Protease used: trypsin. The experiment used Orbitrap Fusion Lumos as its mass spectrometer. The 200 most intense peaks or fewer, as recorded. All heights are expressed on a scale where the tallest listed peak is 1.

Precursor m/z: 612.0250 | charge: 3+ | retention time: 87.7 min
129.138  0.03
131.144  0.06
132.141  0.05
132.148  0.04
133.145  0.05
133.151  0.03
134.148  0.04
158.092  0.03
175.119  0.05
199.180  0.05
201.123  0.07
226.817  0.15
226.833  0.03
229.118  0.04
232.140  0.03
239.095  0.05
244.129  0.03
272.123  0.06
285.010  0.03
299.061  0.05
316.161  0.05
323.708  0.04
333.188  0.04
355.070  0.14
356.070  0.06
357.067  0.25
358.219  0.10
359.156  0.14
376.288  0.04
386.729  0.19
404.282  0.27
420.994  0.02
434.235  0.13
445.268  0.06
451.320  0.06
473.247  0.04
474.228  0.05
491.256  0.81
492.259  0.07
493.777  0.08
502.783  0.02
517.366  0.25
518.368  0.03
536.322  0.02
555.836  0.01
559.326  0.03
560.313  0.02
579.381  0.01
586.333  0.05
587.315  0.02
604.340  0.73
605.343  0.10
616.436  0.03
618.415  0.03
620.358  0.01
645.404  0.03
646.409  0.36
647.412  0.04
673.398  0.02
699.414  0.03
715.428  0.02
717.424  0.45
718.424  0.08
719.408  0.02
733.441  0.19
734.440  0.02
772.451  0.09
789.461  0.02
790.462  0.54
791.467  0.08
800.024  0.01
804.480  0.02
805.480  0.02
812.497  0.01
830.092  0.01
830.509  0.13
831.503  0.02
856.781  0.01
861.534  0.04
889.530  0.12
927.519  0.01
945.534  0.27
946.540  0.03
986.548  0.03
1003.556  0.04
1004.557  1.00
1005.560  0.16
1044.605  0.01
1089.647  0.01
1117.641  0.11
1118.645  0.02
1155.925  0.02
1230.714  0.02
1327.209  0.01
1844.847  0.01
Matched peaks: 175.119 (y1+ +R) | 232.140 (y2+ +G) | 333.188 (y3+ +T) | 434.235 (y4+ +T) | 491.256 (y5+ +G) | 604.340 (y6+ +I) | 717.424 (y7+ +L) | 830.509 (y8+ +I) | 945.534 (y9+ +D) | 1044.605 (y10+ +V) | 404.282 (b1+ +(tmtpro)-V) | 517.366 (b2+ +L) | 646.409 (b3+ +E) | 733.441 (b4+ +S) | 790.462 (b5+ +G) | 889.530 (b6+ +V) | 1004.557 (b7+ +D) | 1117.641 (b8+ +I) | 1230.714 (b9+ +L) | 158.092 (y1-NH3+) | 316.161 (y3-NH3+) | 473.247 (y5-H2O+) | 474.228 (y5-NH3+) | 586.333 (y6-H2O+) | 587.315 (y6-NH3+) | 699.414 (y7-H2O+) | 812.497 (y8-H2O+) | 927.519 (y9-H2O+) | 715.428 (b4-H2O+) | 772.451 (b5-H2O+) | 986.548 (b7-H2O+) | 376.288 (a1+) | 618.415 (a3+) | 861.534 (a6+) | 1089.647 (a8+) | 201.123 (internal DI-CO) | 229.118 (internal DI) | 244.129 (internal SGV) | 272.123 (internal GVD) | 359.156 (internal SGVD) | 129.138 (reporter) | 131.144 (reporter) | 132.141 (reporter) | 132.148 (reporter) | 133.145 (reporter) | 133.151 (reporter) | 134.148 (reporter) | 492.259 (y5+ isotope) | 518.368 (b2+ isotope) | 605.343 (y6+ isotope) | 647.412 (b3+ isotope) | 718.424 (y7+ isotope) | 734.440 (b4+ isotope) | 791.467 (b5+ isotope) | 946.540 (y9+ isotope) | 1005.560 (b7+ isotope) | 1118.645 (b8+ isotope)
Peptide: (tmtpro)-VLESGVDILIGTTGR
Match confidence: 0.99
Close rivals: none close
Modified residues: a TMTpro tag on the N-terminus
Monoisotopic mass: 1833.0532 Da
Intensity explained: 80%
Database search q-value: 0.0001
Order taken from the database: none